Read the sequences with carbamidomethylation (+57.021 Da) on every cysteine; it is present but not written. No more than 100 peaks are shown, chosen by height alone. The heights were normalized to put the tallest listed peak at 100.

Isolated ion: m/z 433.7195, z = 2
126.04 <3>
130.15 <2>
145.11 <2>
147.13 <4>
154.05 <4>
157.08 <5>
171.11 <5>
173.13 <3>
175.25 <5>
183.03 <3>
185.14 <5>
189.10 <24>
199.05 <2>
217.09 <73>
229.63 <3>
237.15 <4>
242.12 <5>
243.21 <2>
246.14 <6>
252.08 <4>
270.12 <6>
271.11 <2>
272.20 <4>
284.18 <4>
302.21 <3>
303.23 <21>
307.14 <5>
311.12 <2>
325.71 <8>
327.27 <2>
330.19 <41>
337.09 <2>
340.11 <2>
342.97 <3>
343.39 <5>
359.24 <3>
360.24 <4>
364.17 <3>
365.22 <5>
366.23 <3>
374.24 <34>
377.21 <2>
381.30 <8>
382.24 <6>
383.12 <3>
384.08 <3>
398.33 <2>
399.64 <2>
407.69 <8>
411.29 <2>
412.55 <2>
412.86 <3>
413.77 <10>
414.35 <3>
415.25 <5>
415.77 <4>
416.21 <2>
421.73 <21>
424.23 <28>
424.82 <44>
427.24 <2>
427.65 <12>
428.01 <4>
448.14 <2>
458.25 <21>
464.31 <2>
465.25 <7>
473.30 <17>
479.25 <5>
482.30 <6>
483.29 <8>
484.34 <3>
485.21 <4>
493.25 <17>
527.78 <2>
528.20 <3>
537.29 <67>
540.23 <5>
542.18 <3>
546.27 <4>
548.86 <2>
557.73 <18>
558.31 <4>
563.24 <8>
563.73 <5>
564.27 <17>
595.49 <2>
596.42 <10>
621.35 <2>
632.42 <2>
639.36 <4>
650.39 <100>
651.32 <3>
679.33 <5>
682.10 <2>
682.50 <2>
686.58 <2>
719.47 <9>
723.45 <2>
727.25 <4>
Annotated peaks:
* 246.14 = y(2)+
* 303.23 = y(3)+
* 374.24 = y(4)+
* 537.29 = y(5)+
* 650.39 = y(6)+
* 325.71 = y(6)++
* 217.09 = b(2)+
* 330.19 = b(3)+
* 493.25 = b(4)+
* 564.27 = b(5)+
* 621.35 = b(6)+
* 157.08 = y(1)-H2O+
* 381.30 = y(7)-H2O++
* 199.05 = b(2)-H2O+
* 546.27 = b(5)-H2O+
* 189.10 = a(2)+
* 302.21 = a(3)+
* 424.82 = precursor-H2O++
* 651.32 = y(6)+ 13C
Proposed peptide: SELYAGAR 0.99
Modifications: none
Precursor error: -5.7 ppm
Share of listed intensity explained: 54%
Source protein: Transmembrane 9 superfamily member (AB1Y20_015891, A0AB34K1I3)
Neutral mass: 865.424 Da
Order not shown by the fragments: S1-E2, A7-R8

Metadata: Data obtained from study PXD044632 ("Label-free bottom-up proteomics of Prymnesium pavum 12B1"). Sample from Prymnesium parvum. Sample details: strain: 12B1; material: lyophilized cell pellet; extract: tryptic peptides (urea/SDS lysate). Proteins were proteolysed with trypsin. The mass spectrometer used was Orbitrap Fusion, with CID as the fragmentation method. Low-resolution MS/MS; allow 0.5 m/z on fragment masses.